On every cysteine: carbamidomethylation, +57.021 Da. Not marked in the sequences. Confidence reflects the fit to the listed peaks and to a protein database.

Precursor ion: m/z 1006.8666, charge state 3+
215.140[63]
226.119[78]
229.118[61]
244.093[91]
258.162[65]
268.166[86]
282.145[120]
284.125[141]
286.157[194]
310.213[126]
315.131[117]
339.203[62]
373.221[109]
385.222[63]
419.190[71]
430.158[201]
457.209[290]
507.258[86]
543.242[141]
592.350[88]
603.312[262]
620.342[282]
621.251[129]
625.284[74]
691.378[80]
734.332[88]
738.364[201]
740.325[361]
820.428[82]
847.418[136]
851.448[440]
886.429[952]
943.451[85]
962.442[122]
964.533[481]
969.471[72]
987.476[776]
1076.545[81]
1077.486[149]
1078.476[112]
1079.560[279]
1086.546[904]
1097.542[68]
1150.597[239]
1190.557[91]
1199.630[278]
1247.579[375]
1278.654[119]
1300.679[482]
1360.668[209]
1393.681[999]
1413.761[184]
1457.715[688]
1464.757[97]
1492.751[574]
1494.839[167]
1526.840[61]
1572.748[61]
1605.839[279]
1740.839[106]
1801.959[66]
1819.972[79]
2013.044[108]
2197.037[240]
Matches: {"DLVCHLIIDAQDVLITLVTPADTEPTR": 0.99}
Modifications: only the fixed ones | Chemical formula: C132H220N34O44S | Monoisotopic mass: 3017.5743 Da | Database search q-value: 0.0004 | From protein: Mycothiol-dependent maleylpyruvate isomerase metal-binding domain-containing protein (SRIMR7_37675, A0ABY3ZCN6) | Location: 36-62 | Precursor neutral mass: 3017.578 Da | Residues whose order the peaks leave open: D1-L2, V3-H5, P20-D22, T23-E24, P25-R27
Peak labels: y3 373.22, y5 603.31, y8 886.43, y9 987.48, y10 1086.55, y11 1199.63, y12 1300.68, y13 1413.76, y14 1526.84, b2 229.12, b5 625.28, b6 738.36, b7 851.45, b8 964.53, b9 1079.56, b10 1150.60, b11 1278.65, b12 1393.68, b13 1492.75, b14 1605.84, b16 1819.97, y9-H2O 969.47, b16-H2O 1801.96, a13 1464.76, internal-IT 215.14, internal-QD 244.09, internal-PAD 284.13, internal-DAQ 315.13, internal-DAQD 430.16

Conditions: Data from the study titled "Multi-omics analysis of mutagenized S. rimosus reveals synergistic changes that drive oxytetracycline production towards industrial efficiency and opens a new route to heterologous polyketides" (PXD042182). The sample was prepared from Streptomyces rimosus subsp. rimosus. Experimental condition: material: cells. The digestion used trypsin. MS/MS acquired on Q Exactive HF. Multiply charged fragments may be listed at their singly charged m/z, since the data were charge-deconvoluted.